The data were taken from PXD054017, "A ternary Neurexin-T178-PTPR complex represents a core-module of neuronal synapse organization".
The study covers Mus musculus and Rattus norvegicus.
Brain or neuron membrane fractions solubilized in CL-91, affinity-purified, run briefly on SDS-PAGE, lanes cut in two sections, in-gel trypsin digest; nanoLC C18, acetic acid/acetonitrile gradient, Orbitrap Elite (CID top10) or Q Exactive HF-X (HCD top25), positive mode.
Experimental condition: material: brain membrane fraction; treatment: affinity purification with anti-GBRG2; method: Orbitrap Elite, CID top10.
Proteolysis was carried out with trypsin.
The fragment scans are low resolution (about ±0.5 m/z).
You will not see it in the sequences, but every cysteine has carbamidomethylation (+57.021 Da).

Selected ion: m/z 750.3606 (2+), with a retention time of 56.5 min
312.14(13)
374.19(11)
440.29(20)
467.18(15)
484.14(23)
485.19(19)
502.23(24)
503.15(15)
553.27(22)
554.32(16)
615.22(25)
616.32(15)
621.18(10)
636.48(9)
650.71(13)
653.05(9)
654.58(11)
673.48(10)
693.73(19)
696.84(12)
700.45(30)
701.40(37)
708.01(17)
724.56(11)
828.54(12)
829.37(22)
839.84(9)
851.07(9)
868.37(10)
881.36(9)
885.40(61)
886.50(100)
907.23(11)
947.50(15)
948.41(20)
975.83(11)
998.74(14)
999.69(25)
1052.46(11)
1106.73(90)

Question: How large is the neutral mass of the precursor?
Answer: Applying (m/z − 1.00728) × 2 yields 1498.707 Da.

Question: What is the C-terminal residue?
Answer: Arginine, i.e. R.

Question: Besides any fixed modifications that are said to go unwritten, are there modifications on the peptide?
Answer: Yes, the peptide has formylation on the N-terminus.

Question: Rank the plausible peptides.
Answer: [Formyl]-ACNQLGQFLQHR
Assignment confidence: probable, 85%
Alternative assignments: none close

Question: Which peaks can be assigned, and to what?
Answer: 312.14 y(2)+, 374.19 b(3)+, 440.29 y(3)+, 484.14 b(4)-H2O+, 502.23 b(4)+, 553.27 y(4)+, 615.22 b(5)+, 621.18 y(10)++, 700.45 y(5)+, 828.54 y(6)+, 885.40 y(7)+, 947.50 b(8)+, 998.74 y(8)+

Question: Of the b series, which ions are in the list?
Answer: b3, b4, b5 and b8.